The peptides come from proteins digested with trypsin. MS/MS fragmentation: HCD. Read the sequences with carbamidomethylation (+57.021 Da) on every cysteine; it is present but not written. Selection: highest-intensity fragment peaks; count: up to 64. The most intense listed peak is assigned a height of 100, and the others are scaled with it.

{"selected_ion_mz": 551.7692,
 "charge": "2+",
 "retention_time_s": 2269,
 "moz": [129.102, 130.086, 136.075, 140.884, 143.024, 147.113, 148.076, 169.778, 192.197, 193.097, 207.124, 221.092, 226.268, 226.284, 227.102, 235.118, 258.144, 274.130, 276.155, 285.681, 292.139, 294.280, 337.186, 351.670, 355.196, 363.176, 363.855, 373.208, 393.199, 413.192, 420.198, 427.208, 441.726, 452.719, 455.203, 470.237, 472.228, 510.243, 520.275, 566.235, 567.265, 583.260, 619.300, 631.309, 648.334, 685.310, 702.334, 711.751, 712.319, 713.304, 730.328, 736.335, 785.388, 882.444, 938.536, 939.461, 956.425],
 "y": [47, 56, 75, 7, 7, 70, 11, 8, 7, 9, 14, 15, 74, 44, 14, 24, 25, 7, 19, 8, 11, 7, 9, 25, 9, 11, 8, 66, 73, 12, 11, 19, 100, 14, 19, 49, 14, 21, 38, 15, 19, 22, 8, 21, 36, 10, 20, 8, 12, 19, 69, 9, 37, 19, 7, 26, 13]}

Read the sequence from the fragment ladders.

At charge 2+, a precursor m/z of 551.7692 gives a neutral mass of 1101.524 Da.

We read the y series from the C-terminus, starting from water plus a proton (19.018):
y1 147.113: +128.095 = K
y2 276.155: +129.042 = E
y3 373.208: +97.053 = P
y4 520.275: +147.067 = F
y5 648.334: +128.059 = Q
y6 785.388: +137.054 = H
y7 882.444: +97.056 = P
y8 939.461: +57.017 = G
Subtracting the last y ion from MH+: 163.07 = Y

b ladder, starting at 1.007 for a proton, read from the N-terminus:
b2 221.092: +220.085 = possibly G + Y (order not shown)
b4 455.203: +234.111 = possibly A + Y, or F + S, or H + P (order not shown)
b5 583.260: +128.057 = Q
b6 730.328: +147.068 = F
b8 956.425: +226.097 = possibly E + P (order not shown)
From the final b ion to the full peptide (MH+, water subtracted): 128.10 = K

The matched peptide reads YGPHQFPEK and has a calculated mass of 1101.524 Da.

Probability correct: 99%
Peak identities:
y1-H2O	129.10
y1-NH3	130.09
imm(Y)	136.08
y1	147.11
a2	193.10
PH-CO internal	207.12
b2	221.09
PE internal	227.10
PH internal	235.12
y2-H2O	258.14
y2	276.16
GPH internal	292.14
y3-H2O	355.20
PHQ internal	363.18
y3	373.21
y6++	393.20
HQF internal	413.19
GPHQ internal	420.20
a4	427.21
y7++	441.73
b4	455.20
y8++	470.24
PHQF internal	510.24
y4	520.28
b5-NH3	566.24
b5	583.26
y5-NH3	631.31
y5	648.33
a6	702.33
b6-H2O	712.32
b6-NH3	713.30
b6	730.33
PHQFPE internal	736.34
y6	785.39
y7	882.44
y8	939.46
b8	956.43